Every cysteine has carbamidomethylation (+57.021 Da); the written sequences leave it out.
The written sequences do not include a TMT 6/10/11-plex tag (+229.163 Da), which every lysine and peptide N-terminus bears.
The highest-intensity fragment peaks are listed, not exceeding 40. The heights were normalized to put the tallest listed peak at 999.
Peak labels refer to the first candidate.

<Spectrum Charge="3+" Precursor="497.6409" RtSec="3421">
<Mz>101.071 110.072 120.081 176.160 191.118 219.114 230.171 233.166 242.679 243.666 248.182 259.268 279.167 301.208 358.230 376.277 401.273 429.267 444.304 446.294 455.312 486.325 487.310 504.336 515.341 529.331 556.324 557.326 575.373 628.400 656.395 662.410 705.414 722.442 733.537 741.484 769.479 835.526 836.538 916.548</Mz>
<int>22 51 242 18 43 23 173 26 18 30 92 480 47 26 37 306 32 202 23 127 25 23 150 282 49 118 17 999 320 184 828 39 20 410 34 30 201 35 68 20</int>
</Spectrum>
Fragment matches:
y1: 376.277
y2: 504.336
y3: 575.373
y4: 722.442
y5: 835.526
b1: 301.208
b2: 358.230
b3: 429.267
b4: 557.326
b5: 656.395
b6: 769.479
b7: 916.548
y2-H2O: 486.325
y2-NH3: 487.310
y4-NH3: 705.414
a3: 401.273
a4: 529.331
a5: 628.400
a6: 741.484
int FA-CO: 191.118
int FA: 219.114
immonium Q: 101.071
immonium F: 120.081
cleaved tag: 230.171
Putative IDs:
1. AGAQVIFAQK - 99%
Molecular formula: C63[13C]8H117N15[15N]2O17
Calculated mass: 1489.9022 Da
Backbone bonds with an ion: 9 of 9
Protein match: Ribonuclease J2 (rnjB, O31760)
Protein positions: 352-361
Taxon: Bacillus subtilis
Observed mass: 1489.901 Da
Residues whose order the peaks leave open: none

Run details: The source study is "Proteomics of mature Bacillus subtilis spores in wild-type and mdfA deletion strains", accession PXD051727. In terms of species, the sample is from Bacillus subtilis PY79. Sample details: strain: PY79; material: mature spores; extract: high pH reversed-phase peptide fraction; fraction: 7. Peptides were produced with trypsin as the protease. The data come from Orbitrap Fusion.